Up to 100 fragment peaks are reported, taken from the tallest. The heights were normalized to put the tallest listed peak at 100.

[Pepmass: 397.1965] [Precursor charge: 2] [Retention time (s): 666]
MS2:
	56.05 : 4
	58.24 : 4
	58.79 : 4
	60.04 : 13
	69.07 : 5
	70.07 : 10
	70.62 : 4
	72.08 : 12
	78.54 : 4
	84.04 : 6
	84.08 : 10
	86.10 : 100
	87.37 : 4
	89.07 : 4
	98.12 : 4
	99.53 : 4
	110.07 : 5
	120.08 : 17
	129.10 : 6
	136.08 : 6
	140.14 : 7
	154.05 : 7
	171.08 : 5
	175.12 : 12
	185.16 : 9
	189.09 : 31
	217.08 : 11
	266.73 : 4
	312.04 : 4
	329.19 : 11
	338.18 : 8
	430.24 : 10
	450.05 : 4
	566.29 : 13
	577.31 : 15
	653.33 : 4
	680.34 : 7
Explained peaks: 60.04 -> a1, 70.07 -> immonium P, 84.04 -> immonium E-H2O, 120.08 -> immonium F, 175.12 -> y1, 189.09 -> a2, 217.08 -> b2, 329.19 -> y3, 430.24 -> y4, 577.31 -> y5
Suggested sequence: SEFTGPR
Confidence in the match: probable
Chemical formula: C34H52N10O12
Calculated mass: 792.3766 Da
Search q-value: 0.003
Order not shown by the fragments: S1-E2, G5-P6

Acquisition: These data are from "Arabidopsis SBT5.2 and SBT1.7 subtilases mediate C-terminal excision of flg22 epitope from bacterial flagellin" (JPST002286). The sample: organism: Arabidopsis thaliana; strain: Columbia; material: native 2D gel piece of submerged culture medium; genotype: wild type; medium: B5 liquid medium with 1% sucrose; extract: in-gel Lys-C/trypsin digest. The digest was prepared with trypsin. Which instrument and fragmentation? Q Exactive and HCD.